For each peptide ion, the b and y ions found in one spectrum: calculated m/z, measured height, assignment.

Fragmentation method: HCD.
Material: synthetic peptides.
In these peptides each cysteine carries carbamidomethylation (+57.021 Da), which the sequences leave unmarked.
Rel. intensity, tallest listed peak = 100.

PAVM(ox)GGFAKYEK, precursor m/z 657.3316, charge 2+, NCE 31
m/z: 147.113 height: 37 ion: y1
m/z: 169.097 height: 100 ion: b2
m/z: 268.166 height: 53 ion: b3
m/z: 276.155 height: 26 ion: y2
m/z: 415.201 height: 26 ion: b4
m/z: 439.219 height: 37 ion: y3
m/z: 519.758 height: 5 ion: b10 2+
m/z: 523.752 height: 26 ion: y9 2+
m/z: 567.314 height: 16 ion: y4
m/z: 573.287 height: 53 ion: y10 2+
m/z: 584.279 height: 26 ion: b11 2+
m/z: 608.805 height: 32 ion: y11 2+
m/z: 638.351 height: 11 ion: y5
m/z: 676.312 height: 11 ion: b7
m/z: 747.349 height: 11 ion: b8
m/z: 785.419 height: 11 ion: y6
m/z: 842.441 height: 21 ion: y7
m/z: 875.444 height: 16 ion: b9
m/z: 899.462 height: 68 ion: y8
m/z: 1038.508 height: 11 ion: b10
m/z: 1046.498 height: 42 ion: y9
m/z: 1145.566 height: 26 ion: y10
m/z: 1167.550 height: 16 ion: b11
m/z: 1216.603 height: 16 ion: y11

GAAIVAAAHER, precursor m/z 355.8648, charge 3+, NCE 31
m/z: 129.066 height: 17 ion: b2
m/z: 175.119 height: 16 ion: y1
m/z: 200.103 height: 50 ion: b3
m/z: 221.114 height: 5 ion: y3 2+
m/z: 256.632 height: 6 ion: y4 2+
m/z: 292.151 height: 10 ion: y5 2+
m/z: 304.162 height: 7 ion: y2
m/z: 313.187 height: 4 ion: b4
m/z: 327.670 height: 21 ion: y6 2+
m/z: 377.204 height: 11 ion: y7 2+
m/z: 441.220 height: 14 ion: y3
m/z: 512.258 height: 26 ion: y4
m/z: 583.295 height: 48 ion: y5
m/z: 654.332 height: 100 ion: y6
m/z: 753.400 height: 18 ion: y7

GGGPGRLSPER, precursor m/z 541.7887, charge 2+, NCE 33
m/z: 115.050 height: 2 ion: b2
m/z: 172.072 height: 2 ion: b3
m/z: 175.119 height: 100 ion: y1
m/z: 269.124 height: 3 ion: b4
m/z: 326.146 height: 3 ion: b5
m/z: 341.685 height: 2 ion: b8 2+
m/z: 401.214 height: 11 ion: y3
m/z: 456.257 height: 5 ion: y8 2+
m/z: 482.247 height: 8 ion: b6
m/z: 484.767 height: 6 ion: y9 2+
m/z: 488.246 height: 15 ion: y4
m/z: 513.278 height: 2 ion: y10 2+
m/z: 595.331 height: 3 ion: b7
m/z: 601.330 height: 20 ion: y5
m/z: 682.363 height: 19 ion: b8
m/z: 908.458 height: 68 ion: b10

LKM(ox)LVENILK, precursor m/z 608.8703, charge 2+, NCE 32
m/z: 147.113 height: 44 ion: y1
m/z: 242.186 height: 93 ion: b2
m/z: 260.197 height: 42 ion: y2
m/z: 373.281 height: 9 ion: y3
m/z: 389.222 height: 27 ion: b3
m/z: 422.733 height: 9 ion: b7 2+
m/z: 479.276 height: 4 ion: b8 2+
m/z: 487.324 height: 23 ion: y4
m/z: 488.281 height: 8 ion: y8 2+
m/z: 502.306 height: 8 ion: b4
m/z: 552.328 height: 92 ion: y9 2+
m/z: 601.374 height: 12 ion: b5
m/z: 616.366 height: 41 ion: y5
m/z: 715.435 height: 45 ion: y6
m/z: 730.417 height: 4 ion: b6
m/z: 828.519 height: 65 ion: y7
m/z: 844.460 height: 23 ion: b7
m/z: 957.544 height: 22 ion: b8
m/z: 975.554 height: 100 ion: y8
m/z: 1070.628 height: 5 ion: b9
m/z: 1103.649 height: 2 ion: y9

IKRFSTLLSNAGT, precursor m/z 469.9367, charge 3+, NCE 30
m/z: 120.066 height: 100 ion: y1
m/z: 177.087 height: 30 ion: y2
m/z: 242.186 height: 4 ion: b2
m/z: 316.698 height: 4 ion: b5 2+
m/z: 367.221 height: 23 ion: b6 2+
m/z: 398.287 height: 8 ion: b3
m/z: 423.763 height: 58 ion: b7 2+
m/z: 480.305 height: 55 ion: b8 2+
m/z: 523.821 height: 34 ion: b9 2+
m/z: 580.843 height: 72 ion: b10 2+
m/z: 616.362 height: 30 ion: b11 2+
m/z: 632.388 height: 11 ion: b5
m/z: 644.872 height: 8 ion: b12 2+
m/z: 733.436 height: 34 ion: b6
m/z: 846.520 height: 47 ion: b7
m/z: 959.604 height: 13 ion: b8

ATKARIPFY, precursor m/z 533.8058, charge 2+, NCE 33
m/z: 173.092 height: 20 ion: b2
m/z: 182.081 height: 29 ion: y1
m/z: 264.666 height: 4 ion: b5 2+
m/z: 301.187 height: 2 ion: b3
m/z: 321.208 height: 6 ion: b6 2+
m/z: 329.150 height: 11 ion: y2
m/z: 369.735 height: 10 ion: b7 2+
m/z: 372.224 height: 4 ion: b4
m/z: 426.202 height: 27 ion: y3
m/z: 443.269 height: 20 ion: b8 2+
m/z: 447.763 height: 54 ion: y7 2+
m/z: 498.287 height: 32 ion: y8 2+
m/z: 528.325 height: 25 ion: b5
m/z: 539.286 height: 4 ion: y4
m/z: 641.409 height: 33 ion: b6
m/z: 695.388 height: 17 ion: y5
m/z: 738.462 height: 2 ion: b7
m/z: 766.425 height: 100 ion: y6
m/z: 885.531 height: 24 ion: b8
m/z: 894.520 height: 66 ion: y7
m/z: 995.567 height: 6 ion: y8

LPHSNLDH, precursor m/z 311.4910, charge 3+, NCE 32
m/z: 156.077 height: 100 ion: y1
m/z: 271.104 height: 34 ion: y2
m/z: 361.664 height: 31 ion: y6 2+
m/z: 384.188 height: 10 ion: y3
m/z: 410.191 height: 3 ion: y7 2+
m/z: 498.231 height: 6 ion: y4
m/z: 585.263 height: 33 ion: y5
m/z: 722.322 height: 7 ion: y6

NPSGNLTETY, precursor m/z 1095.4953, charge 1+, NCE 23
m/z: 212.103 height: 5 ion: b2
m/z: 283.129 height: 2 ion: y2
m/z: 299.135 height: 3 ion: b3
m/z: 356.156 height: 6 ion: b4
m/z: 412.171 height: 2 ion: y3
m/z: 470.199 height: 29 ion: b5
m/z: 513.219 height: 7 ion: y4
m/z: 583.283 height: 100 ion: b6
m/z: 626.303 height: 5 ion: y5
m/z: 684.331 height: 61 ion: b7
m/z: 740.346 height: 8 ion: y6
m/z: 797.368 height: 24 ion: y7
m/z: 813.374 height: 97 ion: b8
m/z: 884.400 height: 27 ion: y8
m/z: 914.421 height: 100 ion: b9
m/z: 981.452 height: 87 ion: y9

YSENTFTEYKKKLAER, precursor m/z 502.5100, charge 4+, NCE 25
m/z: 175.119 height: 5 ion: y1
m/z: 251.103 height: 31 ion: b2
m/z: 308.692 height: 5 ion: y5 2+
m/z: 345.882 height: 5 ion: y8 3+
m/z: 372.740 height: 2 ion: y6 2+
m/z: 375.199 height: 7 ion: y3
m/z: 422.579 height: 12 ion: y10 3+
m/z: 436.787 height: 2 ion: y7 2+
m/z: 471.601 height: 10 ion: y11 3+
m/z: 488.283 height: 10 ion: y4
m/z: 505.284 height: 12 ion: y12 3+
m/z: 518.319 height: 17 ion: y8 2+
m/z: 543.298 height: 21 ion: y13 3+
m/z: 582.840 height: 17 ion: y9 2+
m/z: 586.312 height: 48 ion: y14 3+
m/z: 595.236 height: 10 ion: b5
m/z: 615.323 height: 100 ion: y15 3+
m/z: 633.364 height: 57 ion: y10 2+
m/z: 706.898 height: 17 ion: y11 2+
m/z: 757.422 height: 10 ion: y12 2+
m/z: 814.444 height: 17 ion: y13 2+

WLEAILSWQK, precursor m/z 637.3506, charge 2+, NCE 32
m/z: 147.113 height: 8 ion: y1
m/z: 275.171 height: 14 ion: y2
m/z: 300.171 height: 39 ion: b2
m/z: 429.213 height: 13 ion: b3
m/z: 461.251 height: 20 ion: y3
m/z: 500.250 height: 10 ion: b4
m/z: 548.283 height: 39 ion: y4
m/z: 613.334 height: 4 ion: b5
m/z: 661.367 height: 45 ion: y5
m/z: 774.451 height: 28 ion: y6
m/z: 845.488 height: 41 ion: y7
m/z: 974.531 height: 100 ion: y8
m/z: 1087.615 height: 27 ion: y9

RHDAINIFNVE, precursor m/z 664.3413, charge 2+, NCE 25
m/z: 148.060 height: 7 ion: y1
m/z: 247.129 height: 18 ion: y2
m/z: 294.167 height: 1 ion: b2
m/z: 354.183 height: 11 ion: b6 2+
m/z: 361.172 height: 7 ion: y3
m/z: 409.194 height: 2 ion: b3
m/z: 410.725 height: 24 ion: b7 2+
m/z: 480.231 height: 2 ion: b4
m/z: 484.259 height: 20 ion: b8 2+
m/z: 508.240 height: 7 ion: y4
m/z: 541.281 height: 100 ion: b9 2+
m/z: 590.815 height: 52 ion: b10 2+
m/z: 593.315 height: 12 ion: b5
m/z: 621.324 height: 2 ion: y5
m/z: 707.358 height: 17 ion: b6
m/z: 820.442 height: 35 ion: b7
m/z: 967.511 height: 32 ion: b8
m/z: 1081.554 height: 33 ion: b9
m/z: 1180.622 height: 4 ion: b10

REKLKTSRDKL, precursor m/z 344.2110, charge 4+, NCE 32
m/z: 132.102 height: 20 ion: y1
m/z: 260.197 height: 8 ion: y2
m/z: 264.169 height: 20 ion: b4 2+
m/z: 286.151 height: 40 ion: b2
m/z: 309.682 height: 3 ion: y5 2+
m/z: 328.216 height: 27 ion: b5 2+
m/z: 360.206 height: 23 ion: y6 2+
m/z: 372.216 height: 64 ion: b9 3+
m/z: 378.740 height: 4 ion: b6 2+
m/z: 414.246 height: 100 ion: b3
m/z: 414.914 height: 31 ion: b10 3+
m/z: 424.253 height: 30 ion: y7 2+
m/z: 527.330 height: 30 ion: b4
m/z: 557.820 height: 6 ion: b9 2+
m/z: 618.357 height: 25 ion: y5
m/z: 719.405 height: 67 ion: y6
m/z: 847.500 height: 10 ion: y7

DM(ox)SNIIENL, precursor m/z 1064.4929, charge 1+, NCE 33
m/z: 132.102 height: 2 ion: y1
m/z: 246.145 height: 20 ion: y2
m/z: 263.070 height: 52 ion: b2
m/z: 350.102 height: 13 ion: b3
m/z: 375.187 height: 4 ion: y3
m/z: 464.145 height: 55 ion: b4
m/z: 488.271 height: 2 ion: y4
m/z: 577.229 height: 100 ion: b5
m/z: 690.313 height: 12 ion: b6
m/z: 819.355 height: 5 ion: b7

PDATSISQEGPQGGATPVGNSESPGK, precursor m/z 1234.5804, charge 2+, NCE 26
m/z: 284.124 height: 3 ion: b3
m/z: 301.187 height: 54 ion: y3
m/z: 385.172 height: 15 ion: b4
m/z: 388.219 height: 31 ion: y4
m/z: 472.204 height: 5 ion: b5
m/z: 585.288 height: 13 ion: b6
m/z: 604.294 height: 14 ion: y6
m/z: 672.320 height: 5 ion: b7
m/z: 775.358 height: 50 ion: y8
m/z: 800.378 height: 12 ion: b8
m/z: 929.421 height: 31 ion: b9
m/z: 971.479 height: 100 ion: y10
m/z: 986.443 height: 14 ion: b10
m/z: 1042.498 height: 5 ion: y22 2+
m/z: 1072.527 height: 29 ion: y11
m/z: 1128.541 height: 11 ion: y24 2+
m/z: 1143.564 height: 5 ion: y12
m/z: 1200.585 height: 17 ion: y13
m/z: 1211.554 height: 15 ion: b12
m/z: 1257.607 height: 33 ion: y14
m/z: 1268.575 height: 5 ion: b13
m/z: 1396.634 height: 15 ion: b15
m/z: 1482.718 height: 27 ion: y16
m/z: 1497.682 height: 39 ion: b16
m/z: 1539.740 height: 59 ion: y17
m/z: 1668.782 height: 19 ion: y18
m/z: 1693.803 height: 15 ion: b18
m/z: 1796.841 height: 5 ion: y19
m/z: 1864.867 height: 4 ion: b20
m/z: 1883.873 height: 22 ion: y20